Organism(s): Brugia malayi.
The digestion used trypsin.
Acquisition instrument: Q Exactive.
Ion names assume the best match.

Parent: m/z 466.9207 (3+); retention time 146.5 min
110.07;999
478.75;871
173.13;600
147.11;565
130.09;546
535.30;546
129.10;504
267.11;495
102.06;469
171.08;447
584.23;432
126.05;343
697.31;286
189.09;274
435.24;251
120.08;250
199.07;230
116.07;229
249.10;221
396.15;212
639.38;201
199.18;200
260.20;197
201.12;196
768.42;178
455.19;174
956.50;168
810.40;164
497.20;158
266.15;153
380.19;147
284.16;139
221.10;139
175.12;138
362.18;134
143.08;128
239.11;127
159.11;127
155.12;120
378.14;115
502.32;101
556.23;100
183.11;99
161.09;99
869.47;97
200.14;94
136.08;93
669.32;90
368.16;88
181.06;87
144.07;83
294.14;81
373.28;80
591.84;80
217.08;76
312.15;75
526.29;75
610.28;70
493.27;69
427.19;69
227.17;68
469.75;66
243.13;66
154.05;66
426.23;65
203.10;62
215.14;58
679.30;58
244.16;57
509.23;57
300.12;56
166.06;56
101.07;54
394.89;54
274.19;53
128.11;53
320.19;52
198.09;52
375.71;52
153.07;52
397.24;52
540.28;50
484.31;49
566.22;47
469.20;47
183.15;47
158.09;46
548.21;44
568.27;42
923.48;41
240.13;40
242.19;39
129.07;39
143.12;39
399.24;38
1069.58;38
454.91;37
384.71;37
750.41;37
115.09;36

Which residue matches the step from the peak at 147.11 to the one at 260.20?
Delta = 113.09; match: leucine or isoleucine (L/I) (residue mass 113.08).

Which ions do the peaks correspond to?
- 147.11: y1 +K
- 260.20: y2 +L
- 373.28: y3 +I
- 502.32: y4 +E
- 639.38: y5 +H
- 320.19: y5++
- 768.42: y6 +E
- 384.71: y6++
- 869.47: y7 +T
- 435.24: y7++
- 956.50: y8 +S
- 478.75: y8++
- 1069.58: y9 +L
- 535.30: y9++
- 591.84: y10++ +I
- 394.89: y10+++
- 217.08: b2 +ES
- 129.10: y1-H2O
- 130.09: y1-NH3
- 242.19: y2-H2O
- 484.31: y4-H2O
- 750.41: y6-H2O
- 375.71: y6-H2O++
- 426.23: y7-H2O++
- 469.75: y8-H2O++
- 526.29: y9-H2O++
- 199.07: b2-H2O
- 312.15: b3-H2O
- 102.06: a1
- 189.09: a2
- 173.13: int SI-CO
- 183.11: int SI-H2O
- 199.18: int IL-CO
- 201.12: int SI
- 215.14: int EI-CO
- 227.17: int IL
- 239.11: int EH-CO
- 243.13: int EI
- 249.10: int EH-H2O
- 267.11: int EH
- 362.18: int HEI-H2O
- 368.16: int TEH
- 378.14: int EHE-H2O
- 380.19: int HEI
- 396.15: int EHE
- 455.19: int STEH
- 493.27: int HEIL
- 497.20: int TEHE
- 509.23: int EHEI
- 110.07: Imm-H

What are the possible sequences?
ESILSTEHEILK (confidence 99%)